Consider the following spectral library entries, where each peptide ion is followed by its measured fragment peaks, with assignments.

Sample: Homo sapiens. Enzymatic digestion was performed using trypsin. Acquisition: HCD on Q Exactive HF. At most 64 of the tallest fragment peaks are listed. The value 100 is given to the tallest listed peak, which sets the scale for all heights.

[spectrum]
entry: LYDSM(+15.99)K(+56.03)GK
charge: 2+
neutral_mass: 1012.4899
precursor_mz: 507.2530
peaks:
m/z 72.082, Int. 10; m/z 81.925, Int. 2; m/z 84.082, Int. 18 "imm K-NH3"; m/z 86.097, Int. 100 "imm L/I";
m/z 104.054, Int. 5 "imm M"; m/z 110.072, Int. 2; m/z 120.082, Int. 2; m/z 129.103, Int. 10 "y1-H2O";
m/z 130.087, Int. 4 "y1-NH3"; m/z 136.076, Int. 91 "imm Y"; m/z 140.107, Int. 27; m/z 147.113, Int. 6 "y1";
m/z 156.078, Int. 2; m/z 157.134, Int. 6; m/z 158.093, Int. 3; m/z 171.151, Int. 3;
m/z 175.120, Int. 19; m/z 204.134, Int. 5 "y2"; m/z 217.620, Int. 2; m/z 218.151, Int. 2;
m/z 226.156, Int. 2; m/z 240.171, Int. 2; m/z 249.160, Int. 79 "a2"; m/z 251.103, Int. 3 "internal YD-CO";
m/z 268.167, Int. 2; m/z 277.156, Int. 10 "b2"; m/z 279.099, Int. 4 "internal YD"; m/z 303.240, Int. 4;
m/z 304.203, Int. 6; m/z 305.163, Int. 2; m/z 332.198, Int. 3; m/z 350.104, Int. 2 "internal DSM(+15.99)";
m/z 367.132, Int. 4; m/z 388.255, Int. 13 "y3"; m/z 392.182, Int. 2 "b3"; m/z 398.741, Int. 2;
m/z 441.709, Int. 2 "y7-H2O^2+"; m/z 450.713, Int. 3 "y7^2+"; m/z 471.286, Int. 4; m/z 489.284, Int. 8;
m/z 498.797, Int. 3; m/z 535.293, Int. 5 "y4"; m/z 558.328, Int. 12 "y5-CH4SO"; m/z 559.338, Int. 2;
m/z 622.325, Int. 22 "y5"; m/z 627.363, Int. 2; m/z 655.347, Int. 3; m/z 673.222, Int. 2;
m/z 673.353, Int. 45 "y6-CH4SO"; m/z 682.430, Int. 2; m/z 719.342, Int. 4 "y6-H2O"; m/z 725.272, Int. 2;
m/z 728.410, Int. 3; m/z 737.352, Int. 59 "y6"; m/z 742.432, Int. 3; m/z 796.471, Int. 3;
m/z 815.444, Int. 3; m/z 829.462, Int. 3; m/z 836.415, Int. 16 "y7-CH4SO"; m/z 839.513, Int. 3;
m/z 867.520, Int. 2; m/z 882.409, Int. 2 "y7-H2O"; m/z 900.415, Int. 20 "y7"; m/z 913.330, Int. 2
Conf.: probable

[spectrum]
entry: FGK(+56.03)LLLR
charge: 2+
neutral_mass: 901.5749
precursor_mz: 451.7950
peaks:
m/z 63.860, Int. 4; m/z 70.066, Int. 7; m/z 72.082, Int. 27; m/z 84.082, Int. 22;
m/z 86.097, Int. 100 "imm L/I"; m/z 98.985, Int. 5; m/z 104.053, Int. 4; m/z 120.071, Int. 4;
m/z 120.081, Int. 100 "imm F"; m/z 123.683, Int. 3; m/z 140.107, Int. 48; m/z 142.123, Int. 34;
m/z 147.076, Int. 3; m/z 157.134, Int. 6; m/z 158.093, Int. 4 "y1-NH3"; m/z 164.665, Int. 4;
m/z 170.118, Int. 19; m/z 173.129, Int. 18; m/z 175.072, Int. 4; m/z 175.120, Int. 27 "y1";
m/z 177.102, Int. 7 "a2"; m/z 185.130, Int. 4; m/z 187.144, Int. 10; m/z 201.124, Int. 9;
m/z 203.123, Int. 5; m/z 205.098, Int. 8 "b2"; m/z 210.950, Int. 5; m/z 222.124, Int. 3;
m/z 227.175, Int. 3 "internal LL"; m/z 239.137, Int. 4; m/z 242.150, Int. 7 "internal GK(+56.03)"; m/z 244.165, Int. 4;
m/z 257.150, Int. 9; m/z 269.187, Int. 9; m/z 270.145, Int. 4; m/z 270.218, Int. 4 "internal K(+56.03)L-CO";
m/z 288.204, Int. 11 "y2"; m/z 298.213, Int. 3 "internal K(+56.03)L"; m/z 303.152, Int. 4; m/z 303.251, Int. 7;
m/z 322.190, Int. 3; m/z 322.916, Int. 4; m/z 324.227, Int. 8; m/z 333.188, Int. 11;
m/z 349.752, Int. 6 "y5^2+"; m/z 352.224, Int. 6; m/z 355.235, Int. 8 "internal GK(+56.03)L"; m/z 389.216, Int. 19 "b3";
m/z 401.287, Int. 20 "y3"; m/z 431.238, Int. 9; m/z 462.233, Int. 15; m/z 502.271, Int. 16;
m/z 514.373, Int. 39 "y4"; m/z 533.268, Int. 39; m/z 543.387, Int. 5; m/z 614.427, Int. 10;
m/z 633.314, Int. 15; m/z 646.354, Int. 7; m/z 686.435, Int. 7; m/z 698.493, Int. 15 "y5";
m/z 727.500, Int. 4; m/z 732.383, Int. 4; m/z 733.385, Int. 25; m/z 755.513, Int. 36 "y6"
Conf.: probable